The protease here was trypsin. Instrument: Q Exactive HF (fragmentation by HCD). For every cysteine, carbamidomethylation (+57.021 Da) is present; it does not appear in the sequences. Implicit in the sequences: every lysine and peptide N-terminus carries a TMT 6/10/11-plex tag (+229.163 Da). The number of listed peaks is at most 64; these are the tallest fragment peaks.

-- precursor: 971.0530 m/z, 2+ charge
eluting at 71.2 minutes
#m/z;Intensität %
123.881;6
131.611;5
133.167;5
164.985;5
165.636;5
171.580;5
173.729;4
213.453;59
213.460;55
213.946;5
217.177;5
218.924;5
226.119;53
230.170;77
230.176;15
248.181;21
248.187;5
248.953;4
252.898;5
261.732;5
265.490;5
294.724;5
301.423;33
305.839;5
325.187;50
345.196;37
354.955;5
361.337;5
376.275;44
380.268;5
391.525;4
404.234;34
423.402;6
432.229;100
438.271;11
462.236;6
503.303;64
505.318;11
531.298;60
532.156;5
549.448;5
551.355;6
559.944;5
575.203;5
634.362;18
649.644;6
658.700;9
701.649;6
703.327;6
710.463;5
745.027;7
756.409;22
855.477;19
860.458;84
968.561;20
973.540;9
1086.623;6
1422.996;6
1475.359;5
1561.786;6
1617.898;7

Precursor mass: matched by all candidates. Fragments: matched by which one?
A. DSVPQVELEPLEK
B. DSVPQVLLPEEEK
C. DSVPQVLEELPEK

Chosen: B (DSVPQVLLPEEEK). Count the b and y ions that match: 8 for A, 12 for B and 10 for C.

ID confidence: firm
Annotation:
376.28 → y1
505.32 → y2
634.36 → y3
860.46 → y5
973.54 → y6
1086.62 → y7
345.20 → b1
432.23 → b2
531.30 → b3
756.41 → b5
855.48 → b6
968.56 → b7
404.23 → a2
503.30 → a3
226.12 → internal PQ
325.19 → internal VPQ
438.27 → internal PQVL
551.36 → internal PQVLL
230.17 → whole tag